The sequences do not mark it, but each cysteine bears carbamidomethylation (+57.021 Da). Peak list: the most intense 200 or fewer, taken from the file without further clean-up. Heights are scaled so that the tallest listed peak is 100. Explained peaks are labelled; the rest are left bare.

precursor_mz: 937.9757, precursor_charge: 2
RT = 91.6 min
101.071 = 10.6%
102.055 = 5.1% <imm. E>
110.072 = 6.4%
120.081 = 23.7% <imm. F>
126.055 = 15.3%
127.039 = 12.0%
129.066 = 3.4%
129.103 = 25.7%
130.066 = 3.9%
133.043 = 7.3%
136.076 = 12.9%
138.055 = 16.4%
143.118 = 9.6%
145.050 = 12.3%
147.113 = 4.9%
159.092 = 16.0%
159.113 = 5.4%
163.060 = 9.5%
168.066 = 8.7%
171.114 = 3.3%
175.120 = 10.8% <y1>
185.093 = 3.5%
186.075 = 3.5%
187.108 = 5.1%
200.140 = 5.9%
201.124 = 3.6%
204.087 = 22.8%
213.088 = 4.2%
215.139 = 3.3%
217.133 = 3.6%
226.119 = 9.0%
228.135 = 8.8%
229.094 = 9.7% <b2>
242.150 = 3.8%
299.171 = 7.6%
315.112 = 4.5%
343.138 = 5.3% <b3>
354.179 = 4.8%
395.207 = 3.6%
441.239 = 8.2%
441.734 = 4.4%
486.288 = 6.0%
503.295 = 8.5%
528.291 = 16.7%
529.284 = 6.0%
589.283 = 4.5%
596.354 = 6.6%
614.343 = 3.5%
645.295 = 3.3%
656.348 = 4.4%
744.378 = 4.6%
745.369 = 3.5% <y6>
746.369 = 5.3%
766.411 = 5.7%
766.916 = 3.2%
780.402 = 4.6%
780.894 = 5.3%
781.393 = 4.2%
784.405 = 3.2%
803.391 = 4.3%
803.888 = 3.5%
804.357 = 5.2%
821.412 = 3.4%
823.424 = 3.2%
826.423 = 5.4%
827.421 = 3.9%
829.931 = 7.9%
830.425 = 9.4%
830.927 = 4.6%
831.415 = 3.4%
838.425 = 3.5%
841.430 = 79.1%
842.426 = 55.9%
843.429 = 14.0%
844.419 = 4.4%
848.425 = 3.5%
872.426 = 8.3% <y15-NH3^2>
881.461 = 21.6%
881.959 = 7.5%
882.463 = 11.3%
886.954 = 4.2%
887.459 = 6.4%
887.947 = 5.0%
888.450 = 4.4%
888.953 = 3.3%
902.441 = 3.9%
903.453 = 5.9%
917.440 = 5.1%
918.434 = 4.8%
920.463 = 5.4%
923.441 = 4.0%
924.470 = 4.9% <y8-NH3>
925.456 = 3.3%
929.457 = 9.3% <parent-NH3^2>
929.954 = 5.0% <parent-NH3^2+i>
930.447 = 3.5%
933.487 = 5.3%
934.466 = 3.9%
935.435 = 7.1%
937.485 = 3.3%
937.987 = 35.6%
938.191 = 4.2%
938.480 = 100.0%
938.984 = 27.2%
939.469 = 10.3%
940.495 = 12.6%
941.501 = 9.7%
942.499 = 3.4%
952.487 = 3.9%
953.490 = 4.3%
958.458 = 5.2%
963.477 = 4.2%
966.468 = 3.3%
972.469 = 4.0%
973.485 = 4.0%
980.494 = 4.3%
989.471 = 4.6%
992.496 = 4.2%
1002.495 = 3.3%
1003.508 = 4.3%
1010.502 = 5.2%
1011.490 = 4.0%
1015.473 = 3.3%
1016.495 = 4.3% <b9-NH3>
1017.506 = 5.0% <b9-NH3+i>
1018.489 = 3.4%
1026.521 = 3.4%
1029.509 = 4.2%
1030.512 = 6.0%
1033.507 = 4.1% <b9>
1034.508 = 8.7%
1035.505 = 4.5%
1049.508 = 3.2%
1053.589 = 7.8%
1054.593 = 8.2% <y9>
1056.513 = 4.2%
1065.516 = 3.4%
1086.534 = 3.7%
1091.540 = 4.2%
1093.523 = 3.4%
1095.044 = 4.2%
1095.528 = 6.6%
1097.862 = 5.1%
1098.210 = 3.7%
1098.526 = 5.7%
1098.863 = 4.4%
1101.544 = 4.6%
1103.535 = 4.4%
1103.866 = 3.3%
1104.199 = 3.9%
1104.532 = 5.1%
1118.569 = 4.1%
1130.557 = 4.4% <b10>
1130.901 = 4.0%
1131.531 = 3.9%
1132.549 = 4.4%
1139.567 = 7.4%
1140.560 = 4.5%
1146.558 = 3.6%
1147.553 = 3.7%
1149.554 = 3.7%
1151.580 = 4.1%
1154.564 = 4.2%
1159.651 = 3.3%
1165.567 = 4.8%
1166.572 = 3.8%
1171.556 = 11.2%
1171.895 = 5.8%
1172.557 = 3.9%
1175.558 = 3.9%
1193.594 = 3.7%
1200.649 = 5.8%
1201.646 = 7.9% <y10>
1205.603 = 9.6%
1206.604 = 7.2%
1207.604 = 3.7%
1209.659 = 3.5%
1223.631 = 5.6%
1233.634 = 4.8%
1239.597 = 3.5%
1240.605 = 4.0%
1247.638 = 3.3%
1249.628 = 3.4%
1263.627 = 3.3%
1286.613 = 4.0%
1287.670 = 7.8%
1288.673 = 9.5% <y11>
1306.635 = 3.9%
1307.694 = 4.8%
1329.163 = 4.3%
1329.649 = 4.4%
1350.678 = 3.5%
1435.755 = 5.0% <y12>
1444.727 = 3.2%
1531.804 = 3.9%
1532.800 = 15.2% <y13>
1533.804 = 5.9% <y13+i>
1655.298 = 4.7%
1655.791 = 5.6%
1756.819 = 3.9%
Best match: NNNPFSFLVPPKESQ(deam)R, 65% / NNNPFSFLVPPQESQR with an M+1 precursor, 15% / anything else, 20%
Precursor neutral mass: 1873.937 Da

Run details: Sample conditions: material: tempeh; extract: SDS lysate, S-Trap tryptic peptides. Digestion: trypsin. Setup: Orbitrap Exploris 480, HCD.